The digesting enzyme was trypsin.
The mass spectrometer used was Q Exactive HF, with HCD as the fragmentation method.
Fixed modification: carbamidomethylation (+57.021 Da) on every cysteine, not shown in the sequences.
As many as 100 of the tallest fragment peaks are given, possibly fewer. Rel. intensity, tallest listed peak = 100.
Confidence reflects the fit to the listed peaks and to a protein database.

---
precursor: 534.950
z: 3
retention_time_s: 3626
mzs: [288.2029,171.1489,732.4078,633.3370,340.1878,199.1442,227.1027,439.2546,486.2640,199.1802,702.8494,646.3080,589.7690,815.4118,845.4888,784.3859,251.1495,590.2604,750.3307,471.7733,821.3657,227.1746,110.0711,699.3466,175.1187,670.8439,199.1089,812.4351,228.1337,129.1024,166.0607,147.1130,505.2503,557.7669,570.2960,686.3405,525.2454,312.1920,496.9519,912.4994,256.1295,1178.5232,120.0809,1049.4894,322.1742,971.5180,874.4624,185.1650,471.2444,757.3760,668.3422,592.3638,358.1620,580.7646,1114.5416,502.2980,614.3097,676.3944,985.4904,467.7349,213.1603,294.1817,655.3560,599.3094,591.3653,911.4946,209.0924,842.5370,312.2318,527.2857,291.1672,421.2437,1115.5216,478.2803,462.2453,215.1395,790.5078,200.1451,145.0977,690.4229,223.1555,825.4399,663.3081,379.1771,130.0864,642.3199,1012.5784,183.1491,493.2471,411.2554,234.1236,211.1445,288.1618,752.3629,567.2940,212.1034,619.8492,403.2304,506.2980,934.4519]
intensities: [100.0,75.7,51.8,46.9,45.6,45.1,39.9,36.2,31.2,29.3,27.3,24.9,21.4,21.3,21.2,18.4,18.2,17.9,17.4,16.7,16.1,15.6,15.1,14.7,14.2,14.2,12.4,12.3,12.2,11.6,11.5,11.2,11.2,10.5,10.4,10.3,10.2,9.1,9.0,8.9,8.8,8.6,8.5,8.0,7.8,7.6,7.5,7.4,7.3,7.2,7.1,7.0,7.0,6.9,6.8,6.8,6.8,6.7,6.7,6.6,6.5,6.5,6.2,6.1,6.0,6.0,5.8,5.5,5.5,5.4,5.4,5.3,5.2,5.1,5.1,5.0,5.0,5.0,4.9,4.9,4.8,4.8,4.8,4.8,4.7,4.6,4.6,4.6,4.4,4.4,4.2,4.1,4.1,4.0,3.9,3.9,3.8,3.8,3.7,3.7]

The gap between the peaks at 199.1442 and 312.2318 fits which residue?
Peak-to-peak difference 113.0876; matches leucine or isoleucine (L/I), residue mass 113.0841.

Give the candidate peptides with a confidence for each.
{"VVLLEDLASHFGM(ox)R": "99%"}

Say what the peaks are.
immonium H = 110.0711, immonium F = 120.0809, a2 = 171.1489, y1 = 175.1187, b2 = 199.1442, b2 iso1 = 200.1451, b3 = 312.2318, LED internal = 358.1620, y3 = 379.1771, y4-CH4SO = 462.2453, y8++ = 467.7349, LLED internal = 471.2444, y9-CH4SO++ = 493.2471, y9++ = 525.2454, y10-CH4SO++ = 557.7669, y10-H2O++ = 580.7646, y10++ = 589.7690, y5-CH4SO = 599.3094, y11-CH4SO++ = 614.3097, y11++ = 646.3080, y5 = 663.3081, y6-CH4SO = 686.3405, y12++ = 702.8494, y6 = 750.3307, y7-CH4SO = 757.3760, y7 = 821.3657, y8 = 934.4519, y9-CH4SO = 985.4904, y9 = 1049.4894, y10 = 1178.5232